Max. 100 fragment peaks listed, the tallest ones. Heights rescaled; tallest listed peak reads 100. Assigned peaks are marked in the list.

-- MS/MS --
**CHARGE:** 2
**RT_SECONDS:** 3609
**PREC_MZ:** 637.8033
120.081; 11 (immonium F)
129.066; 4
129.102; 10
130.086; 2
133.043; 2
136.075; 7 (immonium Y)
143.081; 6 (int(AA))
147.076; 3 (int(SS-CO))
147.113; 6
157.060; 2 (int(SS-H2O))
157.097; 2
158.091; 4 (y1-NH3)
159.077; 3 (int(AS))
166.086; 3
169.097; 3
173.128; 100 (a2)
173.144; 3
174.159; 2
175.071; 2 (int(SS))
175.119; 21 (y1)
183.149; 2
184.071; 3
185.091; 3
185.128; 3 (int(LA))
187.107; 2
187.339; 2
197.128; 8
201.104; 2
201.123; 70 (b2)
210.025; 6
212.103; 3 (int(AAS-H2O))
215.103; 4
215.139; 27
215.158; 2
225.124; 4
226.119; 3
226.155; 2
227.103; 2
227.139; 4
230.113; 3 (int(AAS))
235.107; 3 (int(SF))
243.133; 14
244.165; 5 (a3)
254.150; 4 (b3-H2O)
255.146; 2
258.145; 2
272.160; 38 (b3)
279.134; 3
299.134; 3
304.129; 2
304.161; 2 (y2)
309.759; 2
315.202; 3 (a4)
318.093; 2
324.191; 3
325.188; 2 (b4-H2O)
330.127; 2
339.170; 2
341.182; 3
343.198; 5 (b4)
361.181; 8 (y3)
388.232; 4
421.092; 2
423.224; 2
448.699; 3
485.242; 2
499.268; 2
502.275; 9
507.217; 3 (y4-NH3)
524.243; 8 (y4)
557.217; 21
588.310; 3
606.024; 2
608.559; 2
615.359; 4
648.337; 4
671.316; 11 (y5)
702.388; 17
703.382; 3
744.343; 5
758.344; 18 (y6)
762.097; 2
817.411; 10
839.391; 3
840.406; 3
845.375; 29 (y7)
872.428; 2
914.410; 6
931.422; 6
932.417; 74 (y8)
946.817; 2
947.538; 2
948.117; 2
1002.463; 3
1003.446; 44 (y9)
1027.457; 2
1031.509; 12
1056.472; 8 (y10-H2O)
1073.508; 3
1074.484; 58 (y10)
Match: SLAASSSFYGQ(+0.98)R
P(correct): 99%
PTMs: deamidation on Q11 | Calculated mass: 1273.5939 Da | Explained intensity: 65% | From protein: Mannosyl-oligosaccharide glucosidase (MOGS, Q13724) | Location: 730-741 | Taxon: Homo sapiens

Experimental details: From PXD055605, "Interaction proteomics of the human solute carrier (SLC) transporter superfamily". Organism: Homo sapiens. Affinity purification–mass spectrometry map of protein interactors for about 400 human solute carrier transporters, each expressed as a doxycycline-inducible strep-HA-tagged bait in HEK 293 cells. This subset holds two biological replicate pulldowns of a single bait, SLC15A3. Conditions of this sample: strain: HEK 293 Jump In T-REx; material: cells; genotype: overexpression of strep-HA-tagged SLC15A3; treatment: doxycycline induction; dose: 1 µg/mL doxycycline; time: 24 h induction; medium: high-glucose DMEM with 10% FBS; extract: StrepTactin affinity purification. Digestion of the proteins employed trypsin. Data were collected with HCD fragmentation on Q Exactive.